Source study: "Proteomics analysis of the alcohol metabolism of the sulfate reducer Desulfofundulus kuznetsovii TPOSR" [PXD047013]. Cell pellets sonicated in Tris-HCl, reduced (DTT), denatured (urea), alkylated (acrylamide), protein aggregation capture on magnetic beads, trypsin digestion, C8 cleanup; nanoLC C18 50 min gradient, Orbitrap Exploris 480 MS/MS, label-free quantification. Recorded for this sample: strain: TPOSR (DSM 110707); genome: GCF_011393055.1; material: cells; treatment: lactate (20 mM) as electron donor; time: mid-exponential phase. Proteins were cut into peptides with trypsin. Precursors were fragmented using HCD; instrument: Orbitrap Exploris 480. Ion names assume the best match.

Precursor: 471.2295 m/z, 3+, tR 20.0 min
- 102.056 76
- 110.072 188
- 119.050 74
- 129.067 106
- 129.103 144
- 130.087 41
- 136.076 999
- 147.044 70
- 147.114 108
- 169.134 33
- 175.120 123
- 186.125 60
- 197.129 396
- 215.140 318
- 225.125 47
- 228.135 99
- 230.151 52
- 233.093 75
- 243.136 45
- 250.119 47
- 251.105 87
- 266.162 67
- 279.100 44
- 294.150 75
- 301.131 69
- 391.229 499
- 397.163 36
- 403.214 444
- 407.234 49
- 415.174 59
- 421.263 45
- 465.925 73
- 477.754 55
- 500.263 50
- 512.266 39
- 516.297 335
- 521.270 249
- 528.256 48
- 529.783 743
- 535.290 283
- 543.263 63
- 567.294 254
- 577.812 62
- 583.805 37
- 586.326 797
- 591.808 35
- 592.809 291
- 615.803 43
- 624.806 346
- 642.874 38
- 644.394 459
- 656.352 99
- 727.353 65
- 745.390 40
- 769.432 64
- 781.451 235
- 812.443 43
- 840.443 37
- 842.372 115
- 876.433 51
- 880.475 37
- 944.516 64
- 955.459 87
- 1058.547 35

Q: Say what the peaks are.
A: {"147.114": "y_1 +K", "294.150": "y_2 +M[+15.9949]", "407.234": "y_3 +I", "876.433": "y_7", "567.294": "y_9++ +TR", "624.806": "y_10++ +D", "279.100": "b_2 +YD", "129.103": "y_1-H2O", "130.087": "y_1-NH3", "230.151": "y_2-CH4SO", "592.809": "y_10-CH4SO++", "615.803": "y_10-H2O++", "251.105": "a_2", "102.056": "E immonium", "136.076": "Y immonium"}

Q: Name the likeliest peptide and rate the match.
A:
* YDTRPGWEIM[+15.9949]K (99%)
Apparently also in the isolation window: EIINYHKLPMR [z=3] - y_1 175.120, b_2 243.136, y_3 403.214, y_4 516.297, y_5 644.394, y_6 781.451, y_7 944.516